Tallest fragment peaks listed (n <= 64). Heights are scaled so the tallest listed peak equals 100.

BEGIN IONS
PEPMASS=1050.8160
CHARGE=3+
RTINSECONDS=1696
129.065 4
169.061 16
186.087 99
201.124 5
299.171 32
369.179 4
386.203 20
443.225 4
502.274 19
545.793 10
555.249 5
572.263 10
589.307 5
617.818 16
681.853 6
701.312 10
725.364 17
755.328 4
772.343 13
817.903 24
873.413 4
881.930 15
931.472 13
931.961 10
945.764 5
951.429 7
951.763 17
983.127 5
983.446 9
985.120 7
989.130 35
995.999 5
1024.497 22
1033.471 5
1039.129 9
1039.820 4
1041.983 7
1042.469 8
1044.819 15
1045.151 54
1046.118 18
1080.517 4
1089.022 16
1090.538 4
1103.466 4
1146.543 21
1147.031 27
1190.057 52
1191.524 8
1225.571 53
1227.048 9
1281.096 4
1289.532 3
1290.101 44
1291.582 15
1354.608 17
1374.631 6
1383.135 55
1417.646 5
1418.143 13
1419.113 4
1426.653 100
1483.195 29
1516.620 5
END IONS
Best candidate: GQISGEEASDEGEVQGQSQGSSPSFNNLRR
Probability correct: 0.99
Modified residues: none | Elemental formula: C126H200N42O53 | Monoisotopic mass: 3149.4246 Da | Explained intensity: 86%
Identified fragments:
b2-NH3 169.061
b2 186.087
internal IS 201.124
b3 299.171
b4-NH3 369.179
b4 386.203
b5 443.225
y8++ 502.274
y9++ 545.793
b6-NH3 555.249
b6 572.263
y10++ 589.307
y11++ 617.818
y12++ 681.853
b7 701.312
y13++ 725.364
b8-NH3 755.328
b8 772.343
y15++ 817.903
y16-NH3++ 873.413
y16++ 881.930
y17++ 931.472
y27+++ 951.429
y27+++ isotope 951.763
y28+++ 989.130
y18++ 995.999
y19++ 1024.497
precursor-H2O+++ 1044.819
precursor-NH3+++ 1045.151
y20-NH3++ 1080.517
y20++ 1089.022
b11 1103.466
y21++ 1146.543
y22++ 1190.057
y23++ 1225.571
y24-H2O++ 1281.096
b13 1289.532
y24++ 1290.101
y25++ 1354.608
y26-NH3++ 1374.631
y26++ 1383.135
y27-H2O++ 1417.646
y27-NH3++ 1418.143
y27++ 1426.653
y28++ 1483.195
b15 1516.620

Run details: Conditions of this sample: run type: standard. Precursor fragmentation: HCD. Origin: chemical peptide synthesis.